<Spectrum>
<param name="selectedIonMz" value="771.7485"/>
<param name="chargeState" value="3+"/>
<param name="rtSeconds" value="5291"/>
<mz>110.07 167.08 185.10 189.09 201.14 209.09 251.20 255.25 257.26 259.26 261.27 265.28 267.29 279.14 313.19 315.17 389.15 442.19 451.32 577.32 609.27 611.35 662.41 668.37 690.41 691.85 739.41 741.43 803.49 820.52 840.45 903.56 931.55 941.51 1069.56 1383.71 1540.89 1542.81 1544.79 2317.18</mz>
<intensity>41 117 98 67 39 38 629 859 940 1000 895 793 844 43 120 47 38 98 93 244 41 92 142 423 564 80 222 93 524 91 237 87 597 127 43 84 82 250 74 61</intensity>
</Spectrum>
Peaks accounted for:
- 451.32: y1 +K(+304.21)
- 611.35: y2 +C(+57.02)
- 668.37: y3 +G
- 739.41: y4 +A
- 840.45: y5 +T
- 941.51: y6 +T
- 1069.56: y7 +Q
- 691.85: y10++ +PSE
- 577.32: b4
- 690.41: b5 +L
- 803.49: b6 +L
- 931.55: b7 +Q
- 662.41: a5
- 903.56: a7
- 442.19: internal QPSE
Likeliest peptide: (+304.21)-GASGLLQPSEQTTAGC(+57.02)K(+304.21)
Certainty: near certain
Modified residues: a TMTpro tag on the N-terminus, carbamidomethylation on C16 and a TMTpro tag on K17
Calculated monoisotopic mass: 2312.2291 Da
Bond coverage: 11 of 16
Protein: Perilipin-4 (Plin4, A0A3L7HKZ8)
Location: 72-88
Organism: Cricetulus griseus
Neutral mass: 2312.224 Da
Order taken from the database: G1-G4, P8-E10

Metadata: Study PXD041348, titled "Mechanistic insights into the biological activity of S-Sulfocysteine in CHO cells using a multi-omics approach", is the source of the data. This sample is of Cricetulus griseus origin. The sample: run type: fraction series; strain: CHO-K1 GS; material: cells; extract: tryptic peptides, high pH reversed-phase fraction; fraction: fraction 3. The proteins underwent trypsin digestion. Instrument used: timsTOF Pro.